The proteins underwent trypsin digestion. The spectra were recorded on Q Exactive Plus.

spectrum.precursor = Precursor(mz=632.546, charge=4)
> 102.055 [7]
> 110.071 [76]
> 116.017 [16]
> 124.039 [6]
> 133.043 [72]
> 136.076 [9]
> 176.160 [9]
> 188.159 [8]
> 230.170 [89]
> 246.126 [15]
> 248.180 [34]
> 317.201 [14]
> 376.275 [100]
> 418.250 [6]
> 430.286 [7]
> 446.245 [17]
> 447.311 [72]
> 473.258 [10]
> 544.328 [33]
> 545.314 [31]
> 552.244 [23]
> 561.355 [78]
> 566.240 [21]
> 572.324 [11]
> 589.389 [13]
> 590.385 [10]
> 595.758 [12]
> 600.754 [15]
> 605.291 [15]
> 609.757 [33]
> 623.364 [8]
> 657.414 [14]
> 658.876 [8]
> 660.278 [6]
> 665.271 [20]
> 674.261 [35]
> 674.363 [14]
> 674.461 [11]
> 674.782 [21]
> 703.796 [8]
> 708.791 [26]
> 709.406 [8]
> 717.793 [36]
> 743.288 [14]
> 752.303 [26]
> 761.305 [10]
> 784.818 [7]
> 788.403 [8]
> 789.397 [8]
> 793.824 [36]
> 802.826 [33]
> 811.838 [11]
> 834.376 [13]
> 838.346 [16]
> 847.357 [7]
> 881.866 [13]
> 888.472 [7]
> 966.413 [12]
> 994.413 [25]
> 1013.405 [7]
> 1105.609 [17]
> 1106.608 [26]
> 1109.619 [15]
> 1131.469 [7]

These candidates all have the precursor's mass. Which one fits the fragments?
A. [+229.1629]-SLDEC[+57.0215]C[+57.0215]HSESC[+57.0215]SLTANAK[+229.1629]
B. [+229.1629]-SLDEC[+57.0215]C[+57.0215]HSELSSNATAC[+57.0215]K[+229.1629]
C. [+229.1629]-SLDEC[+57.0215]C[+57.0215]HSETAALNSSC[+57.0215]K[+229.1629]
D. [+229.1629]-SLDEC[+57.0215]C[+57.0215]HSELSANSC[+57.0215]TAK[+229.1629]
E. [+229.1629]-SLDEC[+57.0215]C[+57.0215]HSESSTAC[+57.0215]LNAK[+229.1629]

E, [+229.1629]-SLDEC[+57.0215]C[+57.0215]HSESSTAC[+57.0215]LNAK[+229.1629]. b and y ion matches: 13 for A, 10 for B, 10 for C, 11 for D and 15 for E.

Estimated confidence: secure, 99%
Assignments: 376.275 = y1, 447.311 = y2, 561.355 = y3, 317.201 = b1, 430.286 = b2, 545.314 = b3, 834.376 = b5, 994.413 = b6, 1131.469 = b7, 566.240 = b7²⁺, 609.757 = b8²⁺, 717.793 = b10²⁺, 761.305 = b11²⁺, 811.838 = b12²⁺, 847.357 = b13²⁺, 544.328 = y3-NH3, 657.414 = y4-NH3, 888.472 = y6-NH3, 600.754 = b8-H2O²⁺, 665.271 = b9-H2O²⁺, 708.791 = b10-H2O²⁺, 752.303 = b11-H2O²⁺, 802.826 = b12-H2O²⁺, 838.346 = b13-H2O²⁺, 102.055 = imm. E, 110.071 = imm. H, 133.043 = imm. C(cam), 230.170 = whole tag